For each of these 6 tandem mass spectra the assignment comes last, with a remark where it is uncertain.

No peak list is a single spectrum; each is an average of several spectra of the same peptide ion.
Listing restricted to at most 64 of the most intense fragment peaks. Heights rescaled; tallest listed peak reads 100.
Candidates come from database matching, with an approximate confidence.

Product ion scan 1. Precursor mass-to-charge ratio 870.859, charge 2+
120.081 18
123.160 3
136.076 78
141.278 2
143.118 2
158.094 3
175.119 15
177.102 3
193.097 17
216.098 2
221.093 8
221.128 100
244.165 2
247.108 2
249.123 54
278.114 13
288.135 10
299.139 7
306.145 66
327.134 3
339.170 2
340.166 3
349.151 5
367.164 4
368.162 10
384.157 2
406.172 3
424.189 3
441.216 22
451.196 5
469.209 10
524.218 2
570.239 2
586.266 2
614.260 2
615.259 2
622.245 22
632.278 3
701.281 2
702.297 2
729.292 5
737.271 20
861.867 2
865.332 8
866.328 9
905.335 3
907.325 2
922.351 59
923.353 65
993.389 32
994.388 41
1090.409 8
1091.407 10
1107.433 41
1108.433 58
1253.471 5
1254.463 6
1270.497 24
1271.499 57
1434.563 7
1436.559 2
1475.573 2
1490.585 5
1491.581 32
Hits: {"TFGYYNAGQDCTAACR": 0.90}
Intensity explained: 40%
Fragment annotation:
120.081 18 Imm-F
123.160 3 ?
136.076 78 Imm-Y
141.278 2 ?
143.118 2 ?
158.094 3 y1-NH3
175.119 15 y1
177.102 3 ?
193.097 17 ?
216.098 2 ?
221.093 8 ?
221.128 100 a2
244.165 2 ?
247.108 2 ?
249.123 54 b2
278.114 13 ?
288.135 10 b3-H2O
299.139 7 ?
306.145 66 b3
327.134 3 ?
339.170 2 ?
340.166 3 ?
349.151 5 int(YNA)
367.164 4 ?
368.162 10 int(FGY)
384.157 2 int(GYY)
406.172 3 int(YNAG)
424.189 3 ?
441.216 22 a4
451.196 5 b4-H2O
469.209 10 b4
524.218 2 ?
570.239 2 ?
586.266 2 ?
614.260 2 b5-H2O
615.259 2 ?
622.245 22 ?
632.278 3 b5
701.281 2 ?
702.297 2 ?
729.292 5 b6-NH3
737.271 20 ?
861.867 2 ?
865.332 8 ?
866.328 9 ?
905.335 3 ?
907.325 2 ?
922.351 59 ?
923.353 65 ?
993.389 32 ?
994.388 41 ?
1090.409 8 ?
1091.407 10 ?
1107.433 41 ?
1108.433 58 ?
1253.471 5 ?
1254.463 6 ?
1270.497 24 ?
1271.499 57 ?
1434.563 7 ?
1436.559 2 ?
1475.573 2 y14-NH3
1490.585 5 ?
1491.581 32 ?

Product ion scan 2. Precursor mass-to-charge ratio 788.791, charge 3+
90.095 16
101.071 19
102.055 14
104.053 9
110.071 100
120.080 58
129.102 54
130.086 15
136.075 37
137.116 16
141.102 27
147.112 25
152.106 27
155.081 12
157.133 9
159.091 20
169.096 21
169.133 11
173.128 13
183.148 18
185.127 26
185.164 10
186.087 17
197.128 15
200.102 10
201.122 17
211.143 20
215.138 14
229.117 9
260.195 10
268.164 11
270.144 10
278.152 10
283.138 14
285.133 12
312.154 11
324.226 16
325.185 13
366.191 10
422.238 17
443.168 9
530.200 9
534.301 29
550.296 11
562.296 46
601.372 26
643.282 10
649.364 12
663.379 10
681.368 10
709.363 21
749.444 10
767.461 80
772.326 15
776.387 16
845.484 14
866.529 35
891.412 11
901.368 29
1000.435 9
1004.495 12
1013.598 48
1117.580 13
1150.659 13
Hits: {"LPEAKQVTIAQLEDVKPLLMK": 0.90}
Intensity explained: 18%
Fragment annotation:
90.095 16 ?
101.071 19 Imm-Q
102.055 14 Imm-E
104.053 9 Imm-M
110.071 100 ?
120.080 58 ?
129.102 54 y1-H2O
130.086 15 y1-NH3
136.075 37 ?
137.116 16 ?
141.102 27 ?
147.112 25 y1
152.106 27 ?
155.081 12 ?
157.133 9 ?
159.091 20 ?
169.096 21 ?
169.133 11 ?
173.128 13 ?
183.148 18 a2
185.127 26 ?
185.164 10 ?
186.087 17 ?
197.128 15 ?
200.102 10 ?
201.122 17 ?
211.143 20 b2
215.138 14 ?
229.117 9 ?
260.195 10 ?
268.164 11 ?
270.144 10 ?
278.152 10 y2
283.138 14 ?
285.133 12 ?
312.154 11 ?
324.226 16 ?
325.185 13 b6-H2O(2+)
366.191 10 ?
422.238 17 ?
443.168 9 ?
530.200 9 ?
534.301 29 ?
550.296 11 ?
562.296 46 ?
601.372 26 y5
643.282 10 ?
649.364 12 b6-H2O
663.379 10 ?
681.368 10 ?
709.363 21 ?
749.444 10 ?
767.461 80 ?
772.326 15 ?
776.387 16 ?
845.484 14 ?
866.529 35 ?
891.412 11 ?
901.368 29 ?
1000.435 9 ?
1004.495 12 ?
1013.598 48 ?
1117.580 13 ?
1150.659 13 ?

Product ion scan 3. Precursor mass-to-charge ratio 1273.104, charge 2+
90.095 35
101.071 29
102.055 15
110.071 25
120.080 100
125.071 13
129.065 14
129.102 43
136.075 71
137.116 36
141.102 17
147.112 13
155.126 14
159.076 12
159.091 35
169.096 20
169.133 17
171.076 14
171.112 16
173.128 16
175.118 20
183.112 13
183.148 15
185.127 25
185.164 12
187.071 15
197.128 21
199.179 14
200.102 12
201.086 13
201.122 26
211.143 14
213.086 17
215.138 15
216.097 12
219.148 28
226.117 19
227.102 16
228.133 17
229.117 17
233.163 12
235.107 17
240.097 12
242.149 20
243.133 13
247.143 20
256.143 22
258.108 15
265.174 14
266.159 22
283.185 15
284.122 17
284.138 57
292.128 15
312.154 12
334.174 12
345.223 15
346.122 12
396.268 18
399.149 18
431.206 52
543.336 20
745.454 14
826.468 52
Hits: {"VFSSTEDAESIFDYQPWFIQK[+8.0142]": 0.90}
Intensity explained: 41%
Fragment annotation:
90.095 35 ?
101.071 29 Imm-Q
102.055 15 Imm-E
110.071 25 ?
120.080 100 Imm-F
125.071 13 ?
129.065 14 ?
129.102 43 ?
136.075 71 Imm-Y
137.116 36 y1-H2O
141.102 17 ?
147.112 13 ?
155.126 14 y1
159.076 12 ?
159.091 35 Imm-W
169.096 20 ?
169.133 17 ?
171.076 14 ?
171.112 16 ?
173.128 16 ?
175.118 20 ?
183.112 13 ?
183.148 15 ?
185.127 25 ?
185.164 12 ?
187.071 15 ?
197.128 21 ?
199.179 14 ?
200.102 12 ?
201.086 13 ?
201.122 26 ?
211.143 14 ?
213.086 17 ?
215.138 15 ?
216.097 12 ?
219.148 28 a2
226.117 19 ?
227.102 16 ?
228.133 17 ?
229.117 17 ?
233.163 12 ?
235.107 17 ?
240.097 12 ?
242.149 20 ?
243.133 13 ?
247.143 20 b2
256.143 22 ?
258.108 15 ?
265.174 14 y2-H2O
266.159 22 y2-NH3
283.185 15 y2
284.122 17 ?
284.138 57 ?
292.128 15 ?
312.154 12 ?
334.174 12 b3
345.223 15 ?
346.122 12 int(TED)
396.268 18 y3
399.149 18 ?
431.206 52 int(PWF)
543.336 20 y4
745.454 14 ?
826.468 52 y6

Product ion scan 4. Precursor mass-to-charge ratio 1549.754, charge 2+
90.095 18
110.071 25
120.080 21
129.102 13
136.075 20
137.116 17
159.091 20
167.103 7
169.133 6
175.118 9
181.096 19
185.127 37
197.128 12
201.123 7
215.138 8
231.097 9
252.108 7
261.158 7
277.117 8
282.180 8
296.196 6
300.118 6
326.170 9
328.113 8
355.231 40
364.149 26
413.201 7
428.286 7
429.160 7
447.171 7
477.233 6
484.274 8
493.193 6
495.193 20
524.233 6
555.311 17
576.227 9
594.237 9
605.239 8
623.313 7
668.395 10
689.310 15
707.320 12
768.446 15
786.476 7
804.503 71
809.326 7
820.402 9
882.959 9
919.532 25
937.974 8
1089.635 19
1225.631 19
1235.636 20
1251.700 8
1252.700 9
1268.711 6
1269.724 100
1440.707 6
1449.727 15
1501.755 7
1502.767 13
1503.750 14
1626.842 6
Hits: {"ITESEFLWQHNQDPM[+57.0215]AVDK[+57.0215]LAEGIR[+57.0215]": 0.15, "ITESEFLWQH[+57.0215]NQDPM[+57.0215]AVDKLAEGIR[+57.0215]": 0.10, "ITESEFLWQH[+57.0215]NQDPMAVDK[+57.0215]LAEGIR[+57.0215]": 0.10}
The site of the modification is ambiguous.
Fragment annotation for the leading candidate:
90.095 18 ?
110.071 25 Imm-H
120.080 21 Imm-F
129.102 13 ?
136.075 20 ?
137.116 17 ?
159.091 20 Imm-W
167.103 7 ?
169.133 6 ?
175.118 9 ?
181.096 19 ?
185.127 37 ?
197.128 12 b2-H2O
201.123 7 ?
215.138 8 b2
231.097 9 ?
252.108 7 ?
261.158 7 ?
277.117 8 ?
282.180 8 ?
296.196 6 ?
300.118 6 ?
326.170 9 b3-H2O
328.113 8 ?
355.231 40 ?
364.149 26 ?
413.201 7 b4-H2O
428.286 7 ?
429.160 7 ?
447.171 7 ?
477.233 6 ?
484.274 8 ?
493.193 6 ?
495.193 20 ?
524.233 6 ?
555.311 17 ?
576.227 9 ?
594.237 9 ?
605.239 8 ?
623.313 7 ?
668.395 10 ?
689.310 15 b6-H2O
707.320 12 b6
768.446 15 ?
786.476 7 ?
804.503 71 ?
809.326 7 ?
820.402 9 b7
882.959 9 ?
919.532 25 ?
937.974 8 ?
1089.635 19 ?
1225.631 19 ?
1235.636 20 ?
1251.700 8 ?
1252.700 9 ?
1268.711 6 ?
1269.724 100 ?
1440.707 6 ?
1449.727 15 ?
1501.755 7 ?
1502.767 13 ?
1503.750 14 ?
1626.842 6 ?

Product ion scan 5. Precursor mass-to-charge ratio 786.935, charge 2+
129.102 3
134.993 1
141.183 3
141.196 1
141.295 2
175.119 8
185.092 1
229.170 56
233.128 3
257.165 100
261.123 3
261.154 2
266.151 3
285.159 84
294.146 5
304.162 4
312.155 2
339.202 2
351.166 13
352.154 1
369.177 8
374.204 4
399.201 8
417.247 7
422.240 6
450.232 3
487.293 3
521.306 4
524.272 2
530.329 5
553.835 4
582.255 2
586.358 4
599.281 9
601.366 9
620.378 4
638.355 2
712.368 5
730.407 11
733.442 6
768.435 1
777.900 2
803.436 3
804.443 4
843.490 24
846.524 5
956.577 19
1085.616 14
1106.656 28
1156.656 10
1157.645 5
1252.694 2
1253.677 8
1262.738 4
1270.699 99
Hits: {"[+42.0106]-FLNAEIIEAILER": 0.99}
Intensity explained: 46%
Fragment annotation:
129.102 3 ?
134.993 1 ?
141.183 3 ?
141.196 1 ?
141.295 2 ?
175.119 8 y1
185.092 1 ?
229.170 56 ?
233.128 3 ?
257.165 100 ?
261.123 3 ?
261.154 2 ?
266.151 3 ?
285.159 84 b2-H2O
294.146 5 ?
304.162 4 y2
312.155 2 ?
339.202 2 ?
351.166 13 ?
352.154 1 ?
369.177 8 ?
374.204 4 ?
399.201 8 b3-H2O
417.247 7 y3
422.240 6 ?
450.232 3 ?
487.293 3 ?
521.306 4 ?
524.272 2 ?
530.329 5 y4
553.835 4 ?
582.255 2 ?
586.358 4 ?
599.281 9 b5-H2O
601.366 9 y5
620.378 4 ?
638.355 2 ?
712.368 5 b6-H2O
730.407 11 y6
733.442 6 ?
768.435 1 ?
777.900 2 ?
803.436 3 ?
804.443 4 ?
843.490 24 ?
846.524 5 ?
956.577 19 y8
1085.616 14 y9
1106.656 28 ?
1156.656 10 ?
1157.645 5 ?
1252.694 2 b11-NH3
1253.677 8 y11-NH3
1262.738 4 ?
1270.699 99 y11

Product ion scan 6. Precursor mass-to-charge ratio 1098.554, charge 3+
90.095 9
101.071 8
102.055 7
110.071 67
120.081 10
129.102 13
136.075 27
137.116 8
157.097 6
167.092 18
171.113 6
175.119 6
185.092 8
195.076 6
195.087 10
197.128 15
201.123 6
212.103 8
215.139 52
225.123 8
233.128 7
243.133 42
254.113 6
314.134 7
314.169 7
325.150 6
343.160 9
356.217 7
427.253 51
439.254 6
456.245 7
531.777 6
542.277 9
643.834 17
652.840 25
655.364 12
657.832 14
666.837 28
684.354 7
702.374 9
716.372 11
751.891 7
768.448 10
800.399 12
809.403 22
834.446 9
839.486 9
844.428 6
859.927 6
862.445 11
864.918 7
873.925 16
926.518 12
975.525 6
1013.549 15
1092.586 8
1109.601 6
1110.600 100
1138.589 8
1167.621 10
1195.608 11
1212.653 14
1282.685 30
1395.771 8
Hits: {"ELLTQM[+57.0215]GHLYGHVADELATPSSAILDIER[+57.0215]": 0.20, "ELLTQMGH[+57.0215]LYGHVADELATPSSAILDIER[+57.0215]": 0.15, "ELLTQMGHLYGH[+57.0215]VADELATPSSAILDIER[+57.0215]": 0.15}
The site of the modification is ambiguous.
Fragment annotation for the leading candidate:
90.095 9 ?
101.071 8 Imm-Q
102.055 7 a1
110.071 67 Imm-H
120.081 10 ?
129.102 13 ?
136.075 27 Imm-Y
137.116 8 ?
157.097 6 ?
167.092 18 ?
171.113 6 ?
175.119 6 ?
185.092 8 ?
195.076 6 ?
195.087 10 ?
197.128 15 ?
201.123 6 ?
212.103 8 ?
215.139 52 a2
225.123 8 b2-H2O
233.128 7 ?
243.133 42 b2
254.113 6 ?
314.134 7 ?
314.169 7 int(ELA)
325.150 6 ?
343.160 9 y2-H2O
356.217 7 b3
427.253 51 ?
439.254 6 b4-H2O
456.245 7 y3-H2O
531.777 6 b9-H2O(2+)
542.277 9 ?
643.834 17 ?
652.840 25 ?
655.364 12 ?
657.832 14 ?
666.837 28 ?
684.354 7 y5-H2O
702.374 9 y5
716.372 11 ?
751.891 7 ?
768.448 10 ?
800.399 12 ?
809.403 22 ?
834.446 9 ?
839.486 9 ?
844.428 6 ?
859.927 6 ?
862.445 11 ?
864.918 7 ?
873.925 16 ?
926.518 12 ?
975.525 6 ?
1013.549 15 ?
1092.586 8 p-H2O(3+)
1109.601 6 ?
1110.600 100 ?
1138.589 8 ?
1167.621 10 ?
1195.608 11 b22-H2O(2+)
1212.653 14 ?
1282.685 30 ?
1395.771 8 ?

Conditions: Species sampled: Escherichia coli. Fragmentation: HCD.